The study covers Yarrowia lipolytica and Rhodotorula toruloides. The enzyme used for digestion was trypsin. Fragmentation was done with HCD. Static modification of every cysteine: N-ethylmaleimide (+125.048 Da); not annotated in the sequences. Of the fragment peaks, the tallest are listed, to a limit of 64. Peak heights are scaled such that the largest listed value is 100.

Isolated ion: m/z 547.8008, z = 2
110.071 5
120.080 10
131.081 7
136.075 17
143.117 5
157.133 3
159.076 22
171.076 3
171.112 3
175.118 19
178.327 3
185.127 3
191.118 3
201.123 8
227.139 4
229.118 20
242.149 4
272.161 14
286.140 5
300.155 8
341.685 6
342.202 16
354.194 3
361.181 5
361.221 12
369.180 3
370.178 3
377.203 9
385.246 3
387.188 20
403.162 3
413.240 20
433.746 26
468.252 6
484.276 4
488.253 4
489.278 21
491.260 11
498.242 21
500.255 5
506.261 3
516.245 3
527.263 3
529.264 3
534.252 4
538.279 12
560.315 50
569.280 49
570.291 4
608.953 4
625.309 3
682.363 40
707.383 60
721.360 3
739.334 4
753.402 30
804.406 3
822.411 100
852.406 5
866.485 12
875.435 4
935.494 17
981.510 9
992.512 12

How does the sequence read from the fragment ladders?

For the precursor at m/z 547.8008 in charge state 2+, the neutral mass is 1093.587 Da.

y ladder, read from the C-terminal end, beginning with water plus a proton (19.018):
y1 175.118: +156.100 = R
y? 361.181: +186.063 = a gap (could be W, or A + D, or E + G, in either order)
y? 498.242: +137.061 = H
y? 569.280: +71.038 = A
y? 682.363: +113.083 = L/I
y? 753.402: +71.039 = A
y? 866.485: +113.083 = L/I
y? 981.510: +115.025 = D
Whole peptide (MH+) minus the last y ion: 113.08 = L/I

With a proton (1.007) as the starting point, the b ladder from the N-terminus reads:
b2 229.118: +228.111 = a gap (could be D + L/I, or E + V, or M + P, in either order)
b3 342.202: +113.084 = L/I
b4 413.240: +71.038 = A

From these steps alone: LDLALAH[186.063 Da]R. Leu and Ile weigh the same, so both are written L.

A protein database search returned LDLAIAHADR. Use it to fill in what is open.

The gap of 186.063 is AD, calculated 186.064.
Its calculated mass is 1093.588 Da, and the precursor gives 1093.587.

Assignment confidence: confident, 99%
Ions assigned:
175.12 y(1)
361.18 y(3)
498.24 y(4)
569.28 y(5)
682.36 y(6)
341.69 y(6)^2
753.40 y(7)
377.20 y(7)^2
866.49 y(8)
433.75 y(8)^2
981.51 y(9)
491.26 y(9)^2
229.12 b(2)
342.20 b(3)
413.24 b(4)
201.12 a(2)
385.25 a(4)
300.16 internal-DLA
110.07 immonium H